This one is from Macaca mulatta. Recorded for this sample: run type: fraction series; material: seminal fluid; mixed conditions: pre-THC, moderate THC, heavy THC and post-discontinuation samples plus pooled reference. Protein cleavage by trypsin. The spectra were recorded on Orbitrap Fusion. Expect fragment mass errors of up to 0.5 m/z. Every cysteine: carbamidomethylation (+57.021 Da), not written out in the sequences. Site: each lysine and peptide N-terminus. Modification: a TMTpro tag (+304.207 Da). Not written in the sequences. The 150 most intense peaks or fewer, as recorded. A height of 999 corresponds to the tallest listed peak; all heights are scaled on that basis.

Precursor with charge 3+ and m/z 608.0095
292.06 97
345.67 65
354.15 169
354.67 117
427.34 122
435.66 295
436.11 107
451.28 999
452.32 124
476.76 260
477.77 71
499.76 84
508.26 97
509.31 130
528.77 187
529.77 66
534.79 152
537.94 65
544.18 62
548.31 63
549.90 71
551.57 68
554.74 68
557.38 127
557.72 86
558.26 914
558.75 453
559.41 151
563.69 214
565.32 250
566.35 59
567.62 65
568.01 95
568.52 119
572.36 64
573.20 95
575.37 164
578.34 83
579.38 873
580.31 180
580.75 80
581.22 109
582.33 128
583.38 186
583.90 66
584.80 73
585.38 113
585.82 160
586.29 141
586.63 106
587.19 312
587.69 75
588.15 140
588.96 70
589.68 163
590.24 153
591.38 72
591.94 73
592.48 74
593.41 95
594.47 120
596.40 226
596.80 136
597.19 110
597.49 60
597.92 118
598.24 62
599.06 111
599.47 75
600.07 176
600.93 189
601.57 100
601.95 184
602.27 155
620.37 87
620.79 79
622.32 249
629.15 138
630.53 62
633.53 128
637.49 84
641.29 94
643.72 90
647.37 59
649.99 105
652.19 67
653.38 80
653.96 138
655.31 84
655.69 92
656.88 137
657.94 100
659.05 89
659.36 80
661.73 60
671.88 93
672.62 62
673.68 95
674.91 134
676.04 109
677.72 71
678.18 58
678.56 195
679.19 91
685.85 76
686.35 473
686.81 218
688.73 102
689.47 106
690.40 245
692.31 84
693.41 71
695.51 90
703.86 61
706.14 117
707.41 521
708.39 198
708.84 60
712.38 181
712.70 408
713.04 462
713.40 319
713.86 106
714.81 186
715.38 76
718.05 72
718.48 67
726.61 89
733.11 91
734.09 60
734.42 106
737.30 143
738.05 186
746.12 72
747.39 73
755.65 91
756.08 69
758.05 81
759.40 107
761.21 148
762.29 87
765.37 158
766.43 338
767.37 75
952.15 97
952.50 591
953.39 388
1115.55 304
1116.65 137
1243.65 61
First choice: NYLAWYQQK, confident, 99%
Modifications: only the fixed ones
Mass error: -0.2 ppm
Backbone bonds with an ion: 6 of 8
Precursor neutral mass: 1821.007 Da
Residues the ladder does not order: N1-Y2, L3-A4
Fragment matches:
ion	m/z
y4 2+	435.66
y1	451.28
y1 isotope	452.32
b5 2+	476.76
y5 2+	528.77
b6 2+	558.26
b2-NH3	565.32
b2-NH3 isotope	566.35
y2	579.38
y2 isotope	580.31
b2	582.33
y7 2+	620.79
b7 2+	622.32
b8 2+	686.35
y3-NH3	690.40
y3	707.41
y3 isotope	708.39
b4	766.43
b4 isotope	767.37
b5	952.50
b5 isotope	953.39
b6	1115.55
b6 isotope	1116.65
b7	1243.65